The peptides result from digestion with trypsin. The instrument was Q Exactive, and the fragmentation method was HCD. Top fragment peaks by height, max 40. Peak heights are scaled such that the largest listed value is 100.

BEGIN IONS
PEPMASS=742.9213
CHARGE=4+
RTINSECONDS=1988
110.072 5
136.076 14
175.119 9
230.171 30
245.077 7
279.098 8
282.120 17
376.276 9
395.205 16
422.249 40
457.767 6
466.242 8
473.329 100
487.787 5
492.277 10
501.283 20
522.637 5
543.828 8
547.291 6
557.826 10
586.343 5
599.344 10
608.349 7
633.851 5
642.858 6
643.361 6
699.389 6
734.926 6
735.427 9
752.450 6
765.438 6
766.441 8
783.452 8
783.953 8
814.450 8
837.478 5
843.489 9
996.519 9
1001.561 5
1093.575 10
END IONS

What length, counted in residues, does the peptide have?
It has 21 residues.

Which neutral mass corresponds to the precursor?
2967.656 Da. Working: subtract the proton mass 1.00728 from the m/z, then multiply by 4.

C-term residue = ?
Lysine (K)

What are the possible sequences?
[+229.1629]-RQTLDASLTSTPPAEK[+229.1629]PEDPK[+229.1629] - 99%

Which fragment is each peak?
376.276 -> y1, 473.329 -> y2, 814.450 -> y5, 734.926 -> y9++, 783.452 -> y10++, 522.637 -> y10+++, 843.489 -> b5, 422.249 -> b5++, 457.767 -> b6++, 1001.561 -> b7, 501.283 -> b7++, 557.826 -> b8++, 608.349 -> b9++, 699.389 -> y4-H2O, 492.277 -> b7-H2O++, 599.344 -> b9-H2O++, 642.858 -> b10-H2O++, 245.077 -> internal ED, 752.450 -> internal PPAEK[+229.1629], 230.171 -> tag ion, 643.361 -> b10-H2O++ 13C, 735.427 -> y9++ 13C, 783.953 -> y10++ 13C

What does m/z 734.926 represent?
m/z 734.926 is identified as y9++, representing the last 9 residues (PAEKPEDPK), charge 2+.

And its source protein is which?
Mitochondrial potassium channel ATP-binding subunit (Abcb8, Q9CXJ4), residues 691 to 711.

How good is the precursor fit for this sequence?
The calculated m/z is 742.9194, so the error is +2.5 ppm.

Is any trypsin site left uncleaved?
No cut occurred after R1, so the count is 1.